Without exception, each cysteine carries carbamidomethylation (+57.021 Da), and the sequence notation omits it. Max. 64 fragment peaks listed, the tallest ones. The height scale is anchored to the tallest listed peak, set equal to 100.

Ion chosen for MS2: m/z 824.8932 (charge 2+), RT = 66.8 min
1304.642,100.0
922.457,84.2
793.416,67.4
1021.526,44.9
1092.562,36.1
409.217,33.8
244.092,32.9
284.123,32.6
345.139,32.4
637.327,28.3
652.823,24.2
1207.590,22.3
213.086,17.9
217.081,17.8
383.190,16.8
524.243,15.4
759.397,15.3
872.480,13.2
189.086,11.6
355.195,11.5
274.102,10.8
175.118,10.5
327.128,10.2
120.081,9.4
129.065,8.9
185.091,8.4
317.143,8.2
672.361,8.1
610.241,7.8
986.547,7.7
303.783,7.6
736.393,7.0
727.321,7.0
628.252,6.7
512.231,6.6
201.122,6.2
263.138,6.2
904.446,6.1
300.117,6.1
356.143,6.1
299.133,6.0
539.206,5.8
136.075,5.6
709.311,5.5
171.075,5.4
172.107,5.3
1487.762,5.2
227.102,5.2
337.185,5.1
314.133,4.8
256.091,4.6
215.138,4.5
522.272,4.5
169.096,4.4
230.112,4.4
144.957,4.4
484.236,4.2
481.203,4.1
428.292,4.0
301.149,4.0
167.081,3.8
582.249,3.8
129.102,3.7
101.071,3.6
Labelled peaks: y1 175.12; y3 409.22; y4 524.24; y5 637.33; y6 736.39; y7 793.42; y8 922.46; y9 1021.53; y10 1092.56; y11 1207.59; y12 1304.64; y12²⁺ 652.82; b2 129.07; b3 244.09; b4 345.14; b7 628.25; b8 727.32; y8-H2O 904.45; b4-H2O 327.13; b6-H2O 539.21; b7-H2O 610.24; b8-H2O 709.31; a2 101.07; a4 317.14; internal PD-CO 185.09; internal DT-CO 189.09; internal PD 213.09; internal DT 217.08; internal GDT-H2O 256.09; internal GDT 274.10; internal PDA 284.12; internal DTP 314.13; internal PDAV 383.19; internal PDAVE 512.23; imm F 120.08
Putative peptide: AGDTPDAVEGVIDSFR
Confidence: firm, 99%
Mods: none
Molecular formula: C70H109N19O27
Theoretical neutral mass: 1647.7740 Da
Matched intensity: 81%
Cleavages seen: 13 of 15
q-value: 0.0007
Measured neutral mass: 1647.772 Da
Order not fixed by the main ion series: A1-G2, S14-F15

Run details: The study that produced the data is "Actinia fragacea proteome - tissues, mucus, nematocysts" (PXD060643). The sample was sourced from Actinia fragacea. Sample conditions: extract: SDT buffer protein extract, trypsin digest. Protease used: trypsin. Mass spectrometer Q Exactive HF, fragmentation HCD.